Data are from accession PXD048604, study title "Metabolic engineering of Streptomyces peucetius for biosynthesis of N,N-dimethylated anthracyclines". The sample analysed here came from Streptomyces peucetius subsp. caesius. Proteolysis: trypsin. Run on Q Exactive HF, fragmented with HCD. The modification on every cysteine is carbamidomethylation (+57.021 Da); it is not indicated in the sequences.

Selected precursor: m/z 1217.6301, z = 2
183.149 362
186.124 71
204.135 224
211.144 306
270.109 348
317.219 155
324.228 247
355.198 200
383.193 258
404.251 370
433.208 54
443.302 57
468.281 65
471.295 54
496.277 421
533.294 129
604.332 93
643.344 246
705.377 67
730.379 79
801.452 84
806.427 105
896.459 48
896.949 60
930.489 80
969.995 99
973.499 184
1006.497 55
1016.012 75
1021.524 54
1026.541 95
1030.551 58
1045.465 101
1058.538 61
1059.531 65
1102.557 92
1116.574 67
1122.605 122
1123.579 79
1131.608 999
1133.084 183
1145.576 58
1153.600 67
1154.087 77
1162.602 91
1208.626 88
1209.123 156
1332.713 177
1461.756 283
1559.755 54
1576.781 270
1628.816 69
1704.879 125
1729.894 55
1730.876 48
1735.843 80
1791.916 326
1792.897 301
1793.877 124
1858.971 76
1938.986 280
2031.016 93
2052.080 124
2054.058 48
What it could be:
* GDPILFSKDEGIRAETTAESLGK: very strong, 99%
Modifications: none; Elemental formula: C105H172N28O38; Calculated mass: 2433.2387 Da; Error: +2.8 ppm; Explained intensity: 82%; Backbone bonds with an ion: 18 of 22; Neutral mass: 2433.246 Da
Peak annotations: internal PI-CO 183.149 | y2-H2O 186.124 | y2 204.135 | internal PI 211.144 | b3 270.109 | y3 317.219 | internal PIL 324.228 | a4 355.198 | b4 383.193 | y4 404.251 | a5 468.281 | internal PILF 471.295 | b5 496.277 | y5 533.294 | y6 604.332 | b6 643.344 | y7 705.377 | b7 730.379 | y8 806.427 | y17²⁺ 896.459 | y18²⁺ 969.995 | b9 973.499 | y10 1006.497 | b19²⁺ 1016.012 | y19²⁺ 1026.541 | b20²⁺ 1059.531 | b10 1102.557 | y21-H2O²⁺ 1122.605 | y21²⁺ 1131.608 | y11-NH3 1145.576 | y11 1162.602 | parent-H2O²⁺ 1208.626 | parent-NH3²⁺ 1209.123 | y13 1332.713 | y14 1461.756 | y15-NH3 1559.755 | y15 1576.781 | b15 1628.816 | y16 1704.879 | b16 1729.894 | y17 1791.916 | y18 1938.986 | b19 2031.016 | y19 2052.080